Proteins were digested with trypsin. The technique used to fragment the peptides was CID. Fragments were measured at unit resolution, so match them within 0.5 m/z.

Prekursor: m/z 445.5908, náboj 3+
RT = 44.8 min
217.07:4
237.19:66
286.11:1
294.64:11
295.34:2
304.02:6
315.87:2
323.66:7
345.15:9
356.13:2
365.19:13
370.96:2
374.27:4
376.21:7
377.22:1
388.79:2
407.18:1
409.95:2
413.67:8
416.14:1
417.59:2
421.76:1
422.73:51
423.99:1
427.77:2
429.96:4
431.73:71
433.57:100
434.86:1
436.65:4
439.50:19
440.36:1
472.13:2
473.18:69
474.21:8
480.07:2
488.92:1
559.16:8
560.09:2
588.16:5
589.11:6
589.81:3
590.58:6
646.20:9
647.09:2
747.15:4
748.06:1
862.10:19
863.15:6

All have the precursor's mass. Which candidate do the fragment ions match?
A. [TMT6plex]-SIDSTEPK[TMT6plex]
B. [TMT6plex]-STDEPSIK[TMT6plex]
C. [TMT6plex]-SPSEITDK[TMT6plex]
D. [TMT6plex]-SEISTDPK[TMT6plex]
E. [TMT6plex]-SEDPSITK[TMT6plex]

[TMT6plex]-SEISTDPK[TMT6plex], option D. In terms of matched b and y ions, the counts are 5 for A, 2 for B, 2 for C, 11 for D and 3 for E.

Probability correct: 98%
Interpreted peaks: 376.21 y1 +K[TMT6plex] | 473.18 y2 +P | 237.19 y2²⁺ | 588.16 y3 +D | 294.64 y3²⁺ | 345.15 y4²⁺ +T | 388.79 y5²⁺ +S | 559.16 b3 +[TMT6plex]-SEI | 646.20 b4 +S | 323.66 b4²⁺ | 747.15 b5 +T | 374.27 b5²⁺ | 862.10 b6 +D | 431.73 b6²⁺ | 480.07 b7²⁺ +P | 365.19 b5-H2O²⁺ | 422.73 b6-H2O²⁺ | 439.50 precursor-H2O³⁺ | 377.22 y1 M+1 | 474.21 y2 M+1 | 560.09 b3 M+1 | 647.09 b4 M+1 | 748.06 b5 M+1 | 863.15 b6 M+1